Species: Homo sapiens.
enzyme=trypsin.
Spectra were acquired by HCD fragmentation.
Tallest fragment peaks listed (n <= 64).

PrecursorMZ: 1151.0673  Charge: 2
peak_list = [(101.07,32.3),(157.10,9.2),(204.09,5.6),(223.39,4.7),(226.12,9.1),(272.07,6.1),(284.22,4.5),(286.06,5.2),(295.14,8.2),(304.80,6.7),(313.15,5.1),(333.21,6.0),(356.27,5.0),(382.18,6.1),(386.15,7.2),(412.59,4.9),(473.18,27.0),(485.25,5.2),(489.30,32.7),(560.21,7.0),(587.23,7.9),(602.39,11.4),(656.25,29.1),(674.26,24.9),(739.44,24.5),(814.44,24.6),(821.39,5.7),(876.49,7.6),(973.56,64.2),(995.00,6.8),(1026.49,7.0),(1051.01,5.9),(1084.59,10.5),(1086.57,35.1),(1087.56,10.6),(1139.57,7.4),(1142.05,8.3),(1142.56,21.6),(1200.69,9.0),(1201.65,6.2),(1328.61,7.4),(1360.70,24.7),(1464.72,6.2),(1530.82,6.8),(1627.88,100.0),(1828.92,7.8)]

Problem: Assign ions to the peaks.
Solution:
333.21 → y3
489.30 → y5
602.39 → y6
739.44 → y7
876.49 → y8
973.56 → y9
1200.69 → y11
1360.70 → y12
1530.82 → y14
1627.88 → y15
814.44 → y15^2+
1828.92 → y17
995.00 → y18^2+
313.15 → b3
473.18 → b4
560.21 → b5
674.26 → b6
1084.59 → y10-NH3
295.14 → b3-H2O
656.25 → b6-H2O
157.10 → a2
1142.05 → precursor-H2O^2+
1142.56 → precursor-NH3^2+
226.12 → int. PQ
386.15 → int. PQC[Carbamidomethyl]
587.23 → int. PQC[Carbamidomethyl]SN
101.07 → imm. Q

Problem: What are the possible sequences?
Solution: SPQC[Carbamidomethyl]SNPGLC[Carbamidomethyl]VQPHHIGVSVK
Certainty: almost certain, 99%
Also possible: nothing close

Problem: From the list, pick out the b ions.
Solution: b3, b4, b5 and b6.